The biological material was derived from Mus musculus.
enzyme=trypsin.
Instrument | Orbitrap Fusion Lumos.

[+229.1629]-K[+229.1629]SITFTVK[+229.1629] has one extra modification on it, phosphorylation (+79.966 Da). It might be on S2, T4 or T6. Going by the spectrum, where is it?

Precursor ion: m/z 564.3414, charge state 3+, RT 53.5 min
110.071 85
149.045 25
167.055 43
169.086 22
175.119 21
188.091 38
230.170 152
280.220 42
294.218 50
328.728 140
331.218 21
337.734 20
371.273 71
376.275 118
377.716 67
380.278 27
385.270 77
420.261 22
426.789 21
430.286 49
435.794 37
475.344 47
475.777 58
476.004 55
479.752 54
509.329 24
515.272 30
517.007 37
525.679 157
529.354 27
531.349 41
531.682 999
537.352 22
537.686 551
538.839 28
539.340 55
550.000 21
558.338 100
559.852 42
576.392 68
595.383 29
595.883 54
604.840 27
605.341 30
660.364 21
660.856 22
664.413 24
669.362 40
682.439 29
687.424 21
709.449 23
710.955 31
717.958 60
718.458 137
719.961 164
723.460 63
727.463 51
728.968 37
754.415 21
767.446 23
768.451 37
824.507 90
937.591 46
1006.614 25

S2 bears the modification, and the peptide is [+229.1629]-K[+229.1629]S[+79.9663]ITFTVK[+229.1629]. When tested against b2^2 at 377.716, y5 at 824.507 and y6 at 937.591, the placement at S2 holds and the placement at T4 does not. ion(s): b2^2 at 377.716, y3 at 576.392 and y5 at 824.507 | fits: S2 | does not fit: T6.

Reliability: very strong
Interpreted peaks: intact tag = 230.170 | b1^2 = 294.218 | b2-H3PO4^2 = 328.728 | y1 = 376.275 | b2^2 = 377.716 | b3-H3PO4^2 = 385.270 | b4-H3PO4^2 = 435.794 | y2 = 475.344 | b4-H2O^2 = 475.777 | b5-H3PO4^2 = 509.329 | prec-H3PO4^3 = 531.682 | prec-H2O^3 = 558.338 | b6-H3PO4^2 = 559.852 | y3 = 576.392 | y4 = 723.460 | y5 = 824.507 | y6 = 937.591 | y7-H3PO4 = 1006.614